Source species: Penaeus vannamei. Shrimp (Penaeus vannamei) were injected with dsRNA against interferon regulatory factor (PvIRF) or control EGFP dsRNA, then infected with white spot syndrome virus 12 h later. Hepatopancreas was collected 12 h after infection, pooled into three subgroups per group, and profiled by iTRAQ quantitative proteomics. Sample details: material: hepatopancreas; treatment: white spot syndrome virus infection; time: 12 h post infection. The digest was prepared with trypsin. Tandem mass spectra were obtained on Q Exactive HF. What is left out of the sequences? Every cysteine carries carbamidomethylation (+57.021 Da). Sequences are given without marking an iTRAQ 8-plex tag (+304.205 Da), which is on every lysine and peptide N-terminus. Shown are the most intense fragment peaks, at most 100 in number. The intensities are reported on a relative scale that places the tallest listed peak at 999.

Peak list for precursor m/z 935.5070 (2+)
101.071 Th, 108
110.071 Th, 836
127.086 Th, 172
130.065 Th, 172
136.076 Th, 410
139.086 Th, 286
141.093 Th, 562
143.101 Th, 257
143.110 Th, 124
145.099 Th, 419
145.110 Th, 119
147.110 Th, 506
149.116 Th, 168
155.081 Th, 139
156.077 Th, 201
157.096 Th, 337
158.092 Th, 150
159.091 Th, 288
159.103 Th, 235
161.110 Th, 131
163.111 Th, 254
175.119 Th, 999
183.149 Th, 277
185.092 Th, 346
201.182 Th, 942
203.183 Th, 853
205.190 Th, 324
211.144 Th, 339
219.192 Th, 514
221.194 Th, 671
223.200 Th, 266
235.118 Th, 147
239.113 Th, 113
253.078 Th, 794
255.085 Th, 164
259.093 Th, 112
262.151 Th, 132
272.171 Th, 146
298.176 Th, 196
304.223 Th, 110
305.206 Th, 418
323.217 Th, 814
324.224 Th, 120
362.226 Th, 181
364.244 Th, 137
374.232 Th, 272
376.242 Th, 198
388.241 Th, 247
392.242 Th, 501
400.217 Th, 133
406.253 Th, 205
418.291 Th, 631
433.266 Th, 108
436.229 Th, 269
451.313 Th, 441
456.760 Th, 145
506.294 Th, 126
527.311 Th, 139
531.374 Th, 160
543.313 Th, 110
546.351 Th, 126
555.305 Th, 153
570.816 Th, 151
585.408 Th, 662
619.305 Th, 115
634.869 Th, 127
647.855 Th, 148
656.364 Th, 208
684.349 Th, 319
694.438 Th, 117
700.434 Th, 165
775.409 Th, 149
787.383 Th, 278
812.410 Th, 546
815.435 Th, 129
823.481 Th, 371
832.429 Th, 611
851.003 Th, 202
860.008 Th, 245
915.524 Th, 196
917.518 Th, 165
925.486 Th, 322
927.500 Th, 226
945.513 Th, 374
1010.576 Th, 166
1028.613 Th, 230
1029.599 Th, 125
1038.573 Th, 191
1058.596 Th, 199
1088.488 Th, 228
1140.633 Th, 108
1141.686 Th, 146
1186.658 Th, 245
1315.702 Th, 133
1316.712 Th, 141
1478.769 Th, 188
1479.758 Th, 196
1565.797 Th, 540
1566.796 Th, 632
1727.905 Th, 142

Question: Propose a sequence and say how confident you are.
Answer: SYEQIIGPLENFR
Confidence: near certain, 99%

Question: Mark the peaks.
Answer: 101.071 imm. Q, 136.076 imm. Y, 158.092 y1-NH3, 175.119 y1, 364.244 a1, 392.242 b1, 436.229 y3, 527.311 a2, 555.305 b2, 656.364 a3, 684.349 b3, 775.409 y6, 812.410 b4, 832.429 y7, 925.486 b5, 927.500 y8-H2O, 945.513 y8, 1010.576 a6, 1038.573 b6, 1058.596 y9, 1186.658 y10, 1315.702 y11, 1316.712 y11 iso1, 1478.769 y12